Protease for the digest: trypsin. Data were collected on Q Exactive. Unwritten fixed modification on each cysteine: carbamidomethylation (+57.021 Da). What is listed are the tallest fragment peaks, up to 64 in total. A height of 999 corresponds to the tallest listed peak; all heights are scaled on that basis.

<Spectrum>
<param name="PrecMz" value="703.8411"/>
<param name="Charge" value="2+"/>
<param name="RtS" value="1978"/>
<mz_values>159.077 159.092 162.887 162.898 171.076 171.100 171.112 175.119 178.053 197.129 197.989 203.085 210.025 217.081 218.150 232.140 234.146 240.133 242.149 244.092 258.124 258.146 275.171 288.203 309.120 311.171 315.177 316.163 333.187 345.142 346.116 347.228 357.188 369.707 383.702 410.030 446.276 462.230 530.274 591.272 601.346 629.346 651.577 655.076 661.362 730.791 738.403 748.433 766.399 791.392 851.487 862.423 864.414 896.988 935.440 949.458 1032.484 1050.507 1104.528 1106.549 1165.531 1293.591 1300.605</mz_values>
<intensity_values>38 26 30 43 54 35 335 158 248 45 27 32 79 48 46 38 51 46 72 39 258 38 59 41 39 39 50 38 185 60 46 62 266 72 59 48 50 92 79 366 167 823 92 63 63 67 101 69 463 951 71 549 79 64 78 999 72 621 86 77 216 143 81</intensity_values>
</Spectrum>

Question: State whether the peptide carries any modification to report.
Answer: No, none to report.

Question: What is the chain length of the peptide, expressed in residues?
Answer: The peptide has 14 residues.

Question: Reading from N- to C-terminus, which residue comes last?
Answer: The residue is arginine (R).

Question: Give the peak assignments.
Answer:
m/z 175.119: y1
m/z 232.140: y2
m/z 333.187: y3
m/z 462.230: y4
m/z 591.272: y5
m/z 791.392: y7
m/z 862.423: y8
m/z 949.458: y9
m/z 1050.507: y10
m/z 1165.531: y11
m/z 1293.591: y13
m/z 171.112: b2
m/z 242.149: b3
m/z 315.177: y3-H2O
m/z 316.163: y3-NH3
m/z 1032.484: y10-H2O
m/z 159.077: internal SA
m/z 217.081: internal DT
m/z 244.092: internal GAD
m/z 345.142: internal GADT

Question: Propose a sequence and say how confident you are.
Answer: LGADTSASLEETGR - 99%

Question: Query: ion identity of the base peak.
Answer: The signal at m/z 949.458 is annotated y9: the last 9 residues (SASLEETGR), charge 1+.